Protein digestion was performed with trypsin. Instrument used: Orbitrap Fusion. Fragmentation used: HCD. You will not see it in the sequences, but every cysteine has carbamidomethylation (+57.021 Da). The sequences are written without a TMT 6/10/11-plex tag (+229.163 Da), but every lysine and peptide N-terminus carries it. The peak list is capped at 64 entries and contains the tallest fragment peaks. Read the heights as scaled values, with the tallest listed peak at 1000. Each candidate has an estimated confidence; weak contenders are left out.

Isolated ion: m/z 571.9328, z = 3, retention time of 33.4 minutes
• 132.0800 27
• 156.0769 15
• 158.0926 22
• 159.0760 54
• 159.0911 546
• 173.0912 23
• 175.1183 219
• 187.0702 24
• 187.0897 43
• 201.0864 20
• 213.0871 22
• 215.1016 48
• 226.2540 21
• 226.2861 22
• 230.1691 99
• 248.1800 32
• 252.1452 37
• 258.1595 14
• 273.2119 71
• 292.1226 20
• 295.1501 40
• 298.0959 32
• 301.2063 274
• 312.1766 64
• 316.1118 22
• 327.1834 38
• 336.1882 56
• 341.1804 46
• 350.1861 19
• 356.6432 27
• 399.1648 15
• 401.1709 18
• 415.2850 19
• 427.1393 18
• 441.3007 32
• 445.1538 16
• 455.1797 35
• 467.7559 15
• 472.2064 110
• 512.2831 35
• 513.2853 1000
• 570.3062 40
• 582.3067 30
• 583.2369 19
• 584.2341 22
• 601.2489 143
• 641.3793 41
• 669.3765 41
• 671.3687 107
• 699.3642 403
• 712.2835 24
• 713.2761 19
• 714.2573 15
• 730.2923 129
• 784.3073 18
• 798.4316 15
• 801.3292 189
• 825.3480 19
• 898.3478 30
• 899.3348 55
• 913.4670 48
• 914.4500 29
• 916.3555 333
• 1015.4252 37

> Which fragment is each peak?
y1 175.1183, y2 312.1766, y3 472.2064, y4 601.2489, y5 730.2923, y6 801.3292, y6++ 401.1709, y7 916.3555, y8 1015.4252, b1 301.2063, b3 513.2853, b4 699.3642, b5 798.4316, b6 913.4670, y1-NH3 158.0926, y2-NH3 295.1501, y3-NH3 455.1797, y4-H2O 583.2369, y4-H2O++ 292.1226, y5-H2O 712.2835, y5-H2O++ 356.6432, y6-NH3 784.3073, y7-H2O 898.3478, y7-NH3 899.3348, a1 273.2119, a4 671.3687, int(DA-CO) 159.0760, int(AE-CO) 173.0912, int(DA) 187.0702, int(AE) 201.0864, int(PD) 213.0871, int(VD) 215.1016, int(CH) 298.0959, int(DAE) 316.1118, int(PDW) 399.1648, int(ECH) 427.1393, int(DAEE) 445.1538, immonium W 159.0911, intact tag 230.1691

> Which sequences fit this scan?
APDWVDAEECHR
Assignment confidence: 99%

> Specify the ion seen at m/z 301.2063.
mz=301.2063; ion=b1; description=the first residue (A), charge 1+

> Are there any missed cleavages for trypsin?
None.